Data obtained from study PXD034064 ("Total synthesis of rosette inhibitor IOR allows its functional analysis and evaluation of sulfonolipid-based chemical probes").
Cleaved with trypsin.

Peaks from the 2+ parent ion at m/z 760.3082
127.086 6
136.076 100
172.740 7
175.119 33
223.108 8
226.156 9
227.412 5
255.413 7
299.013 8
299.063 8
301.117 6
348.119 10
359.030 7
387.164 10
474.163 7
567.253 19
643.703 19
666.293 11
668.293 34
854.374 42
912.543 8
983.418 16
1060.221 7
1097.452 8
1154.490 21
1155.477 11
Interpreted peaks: 136.076 Y immonium, 175.119 y1, 348.119 b3-H2O, 387.164 y3-NH3, 567.253 y4, 668.293 y5, 854.374 y6, 983.418 y7, 1097.452 y8, 1154.490 y9
Best match: DSYGNEWTYNDR
Reliability: 99%
Competing matches: n/a
Modifications: none
Molecular formula: C65H86N18O25
Calculated monoisotopic mass: 1518.6012 Da
Mass error: +0.5 ppm
Cleavages seen: 7 of 11
Precursor neutral mass: 1518.602 Da